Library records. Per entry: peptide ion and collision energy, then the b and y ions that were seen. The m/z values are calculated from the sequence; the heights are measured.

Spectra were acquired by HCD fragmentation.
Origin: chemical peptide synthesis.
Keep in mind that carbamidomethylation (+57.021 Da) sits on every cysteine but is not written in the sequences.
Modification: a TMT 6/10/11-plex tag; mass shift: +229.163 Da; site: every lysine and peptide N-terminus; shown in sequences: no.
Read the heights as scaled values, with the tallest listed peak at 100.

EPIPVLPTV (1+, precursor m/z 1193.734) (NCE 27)
• 316.187 12 y3
• 359.213 15 b1
• 429.271 4 y4
• 456.266 4 b2
• 569.350 65 b3
• 625.392 18 y6
• 666.402 2 b4
• 765.471 44 b5
• 835.529 16 y8
• 878.555 100 b6
• 975.608 1 b7
• 1076.655 4 b8

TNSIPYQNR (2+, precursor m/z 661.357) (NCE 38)
• 175.119 38 y1
• 289.162 7 y2
• 331.218 19 b1
• 339.172 3 y5^2+
• 417.220 5 y3
• 445.261 17 b2
• 532.293 75 b3
• 580.284 3 y4
• 645.377 100 b4
• 677.337 68 y5
• 742.430 3 b5
• 790.421 10 y6
• 877.453 16 y7
• 905.493 14 b6
• 991.496 21 y8
• 1033.552 5 b7

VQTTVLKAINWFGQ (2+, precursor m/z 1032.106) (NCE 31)
• 147.076 4 y1
• 204.098 3 y2
• 329.239 35 b1
• 351.166 7 y3
• 457.297 19 b2
• 537.246 5 y4
• 558.345 10 b3
• 614.905 29 b7^2+
• 650.424 37 b8^2+
• 651.289 5 y5
• 659.393 13 b4
• 706.966 51 b9^2+
• 758.461 19 b5
• 763.987 92 b10^2+
• 857.027 100 b11^2+
• 871.545 17 b6
• 930.561 91 b12^2+
• 959.072 53 b13^2+
• 1192.668 10 y8
• 1228.803 9 b7
• 1299.840 9 b8
• 1305.752 10 y9
• 1404.820 5 y10
• 1412.924 9 b9
• 1505.868 4 y11
• 1526.967 5 b10
• 1606.915 3 y12
• 1734.974 5 y13